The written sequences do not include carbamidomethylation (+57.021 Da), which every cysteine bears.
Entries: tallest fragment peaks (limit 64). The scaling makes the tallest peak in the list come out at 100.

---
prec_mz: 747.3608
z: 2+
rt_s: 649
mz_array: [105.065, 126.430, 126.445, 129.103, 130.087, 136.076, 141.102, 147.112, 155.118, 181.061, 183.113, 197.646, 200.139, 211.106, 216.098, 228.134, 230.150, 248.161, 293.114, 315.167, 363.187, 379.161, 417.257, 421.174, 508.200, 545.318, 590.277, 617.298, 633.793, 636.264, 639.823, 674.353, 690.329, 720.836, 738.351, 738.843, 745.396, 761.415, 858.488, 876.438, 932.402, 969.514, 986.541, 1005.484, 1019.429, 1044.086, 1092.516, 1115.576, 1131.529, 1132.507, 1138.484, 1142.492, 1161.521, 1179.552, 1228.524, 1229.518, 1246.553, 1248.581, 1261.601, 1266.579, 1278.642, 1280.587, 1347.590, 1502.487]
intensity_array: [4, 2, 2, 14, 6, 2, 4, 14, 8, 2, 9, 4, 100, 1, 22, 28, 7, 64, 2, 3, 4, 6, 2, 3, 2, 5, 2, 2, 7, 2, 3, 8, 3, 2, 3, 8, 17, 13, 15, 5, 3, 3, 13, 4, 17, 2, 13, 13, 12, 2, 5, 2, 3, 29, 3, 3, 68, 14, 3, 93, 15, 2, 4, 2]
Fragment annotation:
147.11 → y_1 +K
248.16 → y_2 +T
363.19 → y_3 +D
761.42 → y_6 +RLE
876.44 → y_7 +D
1005.48 → y_8 +E
1092.52 → y_9 +S
1179.55 → y_10 +S
590.28 → y_10^2
1266.58 → y_11 +S
633.79 → y_11^2
690.33 → y_12^2 +I
228.13 → b_2 +NI
315.17 → b_3 +S
1131.53 → b_10
1246.55 → b_11 +D
1347.59 → b_12 +T
129.10 → y_1-H2O
130.09 → y_1-NH3
230.15 → y_2-H2O
211.11 → b_2-NH3
1229.52 → b_11-NH3
200.14 → a_2
738.35 → parent-H2O^2
738.84 → parent-NH3^2
Match: NISSSEDRLEDTK (confident)
Precursor mass error: +4.4 ppm
Share of listed intensity explained: 69%
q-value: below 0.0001
Order not shown by the fragments: R8-E10
Looks chimeric with: SQYEQLAEQNRK [z=2] - b_2 216.10, b_3 379.16, y_3 417.26, b_4 508.20, y_4 545.32, b_5 636.26, y_5 674.35, y_6 745.40, y_8 986.54, y_9 1115.58, y_10 1278.64

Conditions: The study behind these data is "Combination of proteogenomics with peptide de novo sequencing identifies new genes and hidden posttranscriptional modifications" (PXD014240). Origin (species): Sordaria macrospora. Sample conditions: strain: R19027 (wild type); genotype: wild type; genome: PRJNA391581; material: mycelium; time: 7 days; medium: BMM liquid medium; method: trypsin digestion, pH 8. Enzymatic digestion was performed using trypsin.